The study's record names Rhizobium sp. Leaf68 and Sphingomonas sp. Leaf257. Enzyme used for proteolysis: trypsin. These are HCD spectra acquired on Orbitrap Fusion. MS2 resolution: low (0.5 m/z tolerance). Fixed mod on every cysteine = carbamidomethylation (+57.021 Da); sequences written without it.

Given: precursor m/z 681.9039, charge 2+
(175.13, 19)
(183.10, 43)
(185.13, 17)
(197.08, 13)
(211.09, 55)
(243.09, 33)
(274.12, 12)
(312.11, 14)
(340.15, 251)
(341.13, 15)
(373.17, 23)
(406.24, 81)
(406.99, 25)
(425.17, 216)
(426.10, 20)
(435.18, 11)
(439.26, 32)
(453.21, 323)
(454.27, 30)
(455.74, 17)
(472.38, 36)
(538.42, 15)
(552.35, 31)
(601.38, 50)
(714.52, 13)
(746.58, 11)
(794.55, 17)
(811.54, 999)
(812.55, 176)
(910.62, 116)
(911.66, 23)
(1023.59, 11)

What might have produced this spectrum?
{"(-17.03)-QVEIVPIEVVVR": "99%"}

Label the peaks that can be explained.
175.13 = y(1), 183.10 = a(2), 211.09 = b(2), 340.15 = b(3), 373.17 = y(3), 406.24 = y(7)^2+, 425.17 = a(4), 435.18 = b(4)-H2O, 453.21 = b(4), 472.38 = y(4), 552.35 = b(5), 601.38 = y(5), 811.54 = y(7), 812.55 = y(7) M+1, 910.62 = y(8), 911.66 = y(8) M+1

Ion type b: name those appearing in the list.
b2, b3, b4 and b5.

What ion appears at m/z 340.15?
Ion: b(3). m/z: 340.15. Corresponds to the first 3 residues (QVE), charge 1+.

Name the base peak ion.
The signal at m/z 811.54 is annotated y(7): the last 7 residues (PIEVVVR), charge 1+.